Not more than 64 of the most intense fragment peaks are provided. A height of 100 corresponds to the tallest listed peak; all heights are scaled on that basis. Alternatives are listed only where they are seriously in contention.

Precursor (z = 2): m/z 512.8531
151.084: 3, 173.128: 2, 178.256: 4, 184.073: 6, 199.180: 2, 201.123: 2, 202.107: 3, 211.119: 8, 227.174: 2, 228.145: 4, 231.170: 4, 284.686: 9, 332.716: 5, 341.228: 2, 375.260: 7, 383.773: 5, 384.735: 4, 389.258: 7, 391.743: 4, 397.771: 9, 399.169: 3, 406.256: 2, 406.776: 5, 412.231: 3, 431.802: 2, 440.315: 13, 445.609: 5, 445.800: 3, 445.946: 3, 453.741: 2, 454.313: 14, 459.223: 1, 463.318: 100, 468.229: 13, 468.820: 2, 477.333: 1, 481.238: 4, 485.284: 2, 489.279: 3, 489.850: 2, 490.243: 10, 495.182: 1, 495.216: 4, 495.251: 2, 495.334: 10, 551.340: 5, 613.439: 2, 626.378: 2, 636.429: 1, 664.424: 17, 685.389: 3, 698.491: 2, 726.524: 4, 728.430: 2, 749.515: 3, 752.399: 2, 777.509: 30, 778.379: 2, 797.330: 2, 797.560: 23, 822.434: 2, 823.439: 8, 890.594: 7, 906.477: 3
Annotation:
m/z 211.119: b2-NH3
m/z 228.145: b2
m/z 231.170: y2
m/z 284.686: b5++
m/z 332.716: b6-NH3++
m/z 341.228: b6++
m/z 389.258: b7-NH3++
m/z 397.771: b7++
m/z 445.800: b8-NH3++
m/z 454.313: b8++
m/z 468.820: y8-NH3++
m/z 477.333: y8++
m/z 551.340: b5-NH3
m/z 613.439: y5
m/z 664.424: b6-NH3
m/z 726.524: y6
m/z 777.509: b7-NH3
m/z 797.560: y7
m/z 890.594: b8-NH3
Assignment: ARALRLLLV [99%]
Mods: none
Chemical formula: C47H89N15O10
Calculated monoisotopic mass: 1023.6917 Da
Precursor mass error: -0.0 ppm
Backbone bonds with an ion: 8 of 8
Protein match: TLR4 interactor with leucine rich repeats (TRIL, Q7L0X0)
Protein positions: 4-12
Taxon: Homo sapiens
Observed mass: 1023.692 Da

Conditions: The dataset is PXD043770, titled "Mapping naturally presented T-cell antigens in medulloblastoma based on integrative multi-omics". Organism: Homo sapiens. The sample: material: brain tumor tissue; clinical group: medulloblastoma; extract: HLA class I immunoprecipitation (W6/32). The spectra come from peptides that were not subjected to protease digestion. Mass spectrometer Orbitrap Fusion Lumos, fragmentation CID.